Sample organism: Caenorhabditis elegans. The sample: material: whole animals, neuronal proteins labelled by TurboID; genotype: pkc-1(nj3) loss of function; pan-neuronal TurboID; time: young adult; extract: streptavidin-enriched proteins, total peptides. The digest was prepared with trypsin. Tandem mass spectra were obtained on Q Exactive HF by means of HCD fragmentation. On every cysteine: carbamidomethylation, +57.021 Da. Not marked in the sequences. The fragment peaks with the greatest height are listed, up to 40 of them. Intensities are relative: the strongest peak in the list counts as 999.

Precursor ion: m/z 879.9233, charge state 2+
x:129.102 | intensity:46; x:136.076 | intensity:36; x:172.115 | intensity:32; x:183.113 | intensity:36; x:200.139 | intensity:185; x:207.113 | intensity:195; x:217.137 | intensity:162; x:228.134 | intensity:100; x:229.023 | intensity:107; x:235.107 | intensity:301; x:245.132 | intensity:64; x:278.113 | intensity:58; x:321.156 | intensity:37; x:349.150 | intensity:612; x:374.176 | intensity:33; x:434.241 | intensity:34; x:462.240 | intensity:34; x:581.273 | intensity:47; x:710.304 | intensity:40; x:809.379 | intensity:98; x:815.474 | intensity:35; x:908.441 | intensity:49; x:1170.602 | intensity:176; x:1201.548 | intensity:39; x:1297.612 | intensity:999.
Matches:
1) AYNIPYEVVETSMSR (0.99)
Precursor error: +1.5 ppm; Intensity explained: 79%; Bonds covered: 7 of 14; Protein match: CaDmium Responsive (cdr-4, G5EDZ7); Protein positions: 73-87; Species: Caenorhabditis elegans; Measured neutral mass: 1757.832 Da
Explained peaks: 581.273 [y5]; 710.304 [y6 +E]; 809.379 [y7 +V]; 908.441 [y8 +V]; 1297.612 [y11 +PYE]; 235.107 [b2 +AY]; 349.150 [b3 +N]; 462.240 [b4 +I]; 207.113 [a2]; 321.156 [a3]; 434.241 [a4]; 200.139 [int NI-CO]; 228.134 [int NI]; 278.113 [int YN]; 136.076 [imm(Y)]